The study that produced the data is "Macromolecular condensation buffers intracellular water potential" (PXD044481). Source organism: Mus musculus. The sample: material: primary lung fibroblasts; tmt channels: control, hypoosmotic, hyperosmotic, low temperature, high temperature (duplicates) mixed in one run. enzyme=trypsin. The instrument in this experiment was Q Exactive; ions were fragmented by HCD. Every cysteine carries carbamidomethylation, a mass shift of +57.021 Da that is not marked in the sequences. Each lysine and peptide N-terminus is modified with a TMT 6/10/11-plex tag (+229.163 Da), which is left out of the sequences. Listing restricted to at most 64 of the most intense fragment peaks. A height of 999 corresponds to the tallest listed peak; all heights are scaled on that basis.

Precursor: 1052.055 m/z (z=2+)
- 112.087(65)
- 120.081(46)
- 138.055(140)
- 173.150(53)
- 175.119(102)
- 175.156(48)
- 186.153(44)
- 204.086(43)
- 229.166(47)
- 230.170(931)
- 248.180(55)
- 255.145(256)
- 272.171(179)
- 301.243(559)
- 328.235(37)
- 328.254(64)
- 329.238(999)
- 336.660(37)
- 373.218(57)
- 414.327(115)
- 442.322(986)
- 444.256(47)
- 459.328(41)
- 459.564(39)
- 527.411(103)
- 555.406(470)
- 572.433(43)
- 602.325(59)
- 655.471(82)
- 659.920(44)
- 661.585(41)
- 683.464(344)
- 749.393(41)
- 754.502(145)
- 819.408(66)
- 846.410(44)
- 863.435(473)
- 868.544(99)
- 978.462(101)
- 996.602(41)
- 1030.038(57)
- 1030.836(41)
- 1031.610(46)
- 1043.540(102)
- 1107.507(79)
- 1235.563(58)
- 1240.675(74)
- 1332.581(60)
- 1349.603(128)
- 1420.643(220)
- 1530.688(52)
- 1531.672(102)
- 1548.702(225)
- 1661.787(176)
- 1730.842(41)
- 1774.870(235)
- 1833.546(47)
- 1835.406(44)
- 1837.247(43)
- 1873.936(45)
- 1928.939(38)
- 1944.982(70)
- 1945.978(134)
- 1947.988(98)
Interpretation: VLIQANQEDNFGTATPR
Certainty: 99%
PTMs: only the fixed ones
Formula: C88[13C]4H148N25[15N]O30
Theoretical neutral mass: 2102.0959 Da
Matched intensity: 84%
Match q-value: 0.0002
Source protein: Nuclear pore complex protein Nup107 (Nup107, Q8BH74)
Position in protein: 32-48
Annotation: 112.087: imm(R-NH3) | 120.081: imm(F) | 175.119: y1 | 230.170: intact tag | 255.145: y2-NH3 | 272.171: y2 | 301.243: a1 | 329.238: b1 | 373.218: y3 | 414.327: a2 | 442.322: b2 | 444.256: y4 | 527.411: a3 | 555.406: b3 | 602.325: y6 | 655.471: a4 | 683.464: b4 | 749.393: y7 | 754.502: b5 | 846.410: y8-NH3 | 863.435: y8 | 868.544: b6 | 978.462: y9 | 996.602: b7 | 1043.540: parent-NH3^2 | 1107.507: y10 | 1235.563: y11 | 1240.675: b9 | 1332.581: y12-NH3 | 1349.603: y12 | 1420.643: y13 | 1530.688: y14-H2O | 1531.672: y14-NH3 | 1548.702: y14 | 1661.787: y15 | 1774.870: y16